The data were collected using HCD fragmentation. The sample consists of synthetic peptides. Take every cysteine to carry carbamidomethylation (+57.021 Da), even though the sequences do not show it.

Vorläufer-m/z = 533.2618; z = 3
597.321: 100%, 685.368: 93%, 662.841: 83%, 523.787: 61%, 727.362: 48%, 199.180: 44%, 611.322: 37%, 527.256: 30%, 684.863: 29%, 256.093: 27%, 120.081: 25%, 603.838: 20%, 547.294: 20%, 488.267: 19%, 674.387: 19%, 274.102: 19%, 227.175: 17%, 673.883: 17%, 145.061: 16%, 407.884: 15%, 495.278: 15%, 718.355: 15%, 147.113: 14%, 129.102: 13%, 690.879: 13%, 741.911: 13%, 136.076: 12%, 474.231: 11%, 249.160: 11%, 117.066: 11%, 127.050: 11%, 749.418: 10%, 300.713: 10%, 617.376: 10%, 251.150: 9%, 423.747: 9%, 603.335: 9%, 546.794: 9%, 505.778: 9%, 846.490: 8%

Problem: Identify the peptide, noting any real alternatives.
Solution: {"GSEMFAEMDLRAIK": 0.99}

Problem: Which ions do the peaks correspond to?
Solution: a2 = 117.066, imm F = 120.081, b2-H2O = 127.050, y1-H2O = 129.102, b2 = 145.061, y1 = 147.113, b3-H2O = 256.093, b3 = 274.102, y5^2 = 300.713, y7^2 = 423.747, y8^2 = 488.267, y9^2 = 523.787, precursor-H2O^3 = 527.256, y10^2 = 597.321, y11^2 = 662.841, y12-H2O^2 = 718.355, y12^2 = 727.362, y7 = 846.490

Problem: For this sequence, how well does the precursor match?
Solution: The computed m/z is 533.2619; the error is therefore -0.3 ppm.

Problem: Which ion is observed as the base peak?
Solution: The peak at m/z 597.321 is assigned to y10^2, which represents the last 10 residues (FAEMDLRAIK), charge 2+.

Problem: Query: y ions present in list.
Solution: y1, y5, y7, y8, y9, y10, y11 and y12.